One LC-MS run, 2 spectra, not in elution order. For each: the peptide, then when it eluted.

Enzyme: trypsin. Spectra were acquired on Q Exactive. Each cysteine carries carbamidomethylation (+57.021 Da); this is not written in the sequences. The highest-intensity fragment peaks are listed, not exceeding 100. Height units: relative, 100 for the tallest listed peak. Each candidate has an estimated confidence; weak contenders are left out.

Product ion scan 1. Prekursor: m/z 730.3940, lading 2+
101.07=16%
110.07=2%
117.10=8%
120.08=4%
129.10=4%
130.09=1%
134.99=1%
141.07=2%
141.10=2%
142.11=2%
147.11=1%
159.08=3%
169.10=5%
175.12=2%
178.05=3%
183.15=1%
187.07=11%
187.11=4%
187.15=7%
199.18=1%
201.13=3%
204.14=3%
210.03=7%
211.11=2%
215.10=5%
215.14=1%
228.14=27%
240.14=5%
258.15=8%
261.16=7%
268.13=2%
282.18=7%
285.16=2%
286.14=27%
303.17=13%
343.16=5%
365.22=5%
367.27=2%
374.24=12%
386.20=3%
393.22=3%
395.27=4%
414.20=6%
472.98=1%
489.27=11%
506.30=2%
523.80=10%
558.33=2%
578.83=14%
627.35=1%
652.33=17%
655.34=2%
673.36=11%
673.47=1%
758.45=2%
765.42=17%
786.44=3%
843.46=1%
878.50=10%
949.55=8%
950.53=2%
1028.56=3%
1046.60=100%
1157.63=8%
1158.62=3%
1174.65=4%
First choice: ADVQPALLYDLGGK
Assignment confidence: 85%
Runners-up: ADVQPAILYDLGGK (confidence 15%)
Fragment matches (top candidate): Q immonium 101.07, y1-H2O 129.10, y1-NH3 130.09, int PA-CO 141.10, y1 147.11, a2 159.08, int PA 169.10, b2 187.07, y2-NH3 187.11, y2 204.14, int DV 215.10, int VQ 228.14, a3 258.15, y3 261.16, b3-H2O 268.13, int PAL 282.18, b3 286.14, int DVQ 343.16, y4 374.24, a4 386.20, int PALL 395.27, b4 414.20, y5 489.27, y10(2+) 523.80, int PALLY 558.33, y11-H2O(2+) 578.83, y6 652.33, int PALLYD 673.36, y7 765.42, y8 878.50, y9 949.55, y10 1046.60, y11-NH3 1157.63, y11 1174.65
Eluted at 103.8 min

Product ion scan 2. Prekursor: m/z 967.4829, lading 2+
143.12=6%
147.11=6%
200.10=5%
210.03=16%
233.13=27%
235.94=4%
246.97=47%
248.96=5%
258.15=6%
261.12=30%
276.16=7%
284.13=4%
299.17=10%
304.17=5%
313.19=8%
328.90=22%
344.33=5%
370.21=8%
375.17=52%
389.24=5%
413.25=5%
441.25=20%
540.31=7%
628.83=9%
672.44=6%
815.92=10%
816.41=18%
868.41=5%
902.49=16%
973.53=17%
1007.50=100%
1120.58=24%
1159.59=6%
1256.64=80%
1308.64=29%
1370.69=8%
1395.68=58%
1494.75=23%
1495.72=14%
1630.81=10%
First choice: FGVPYNPGEAN(deam)DVALLEK
Assignment confidence: 99%
Fragment matches: y1 147.11, y2-H2O 258.15, y2 276.16, int PGE 284.13, b3 304.17, int PYN 375.17, y3 389.24, y12(2+) 628.83, y6 672.44, y15(2+) 815.92, y8 902.49, y9 973.53, y11 1159.59, y12 1256.64, y13 1370.69, y15 1630.81
Eluted at 110.7 min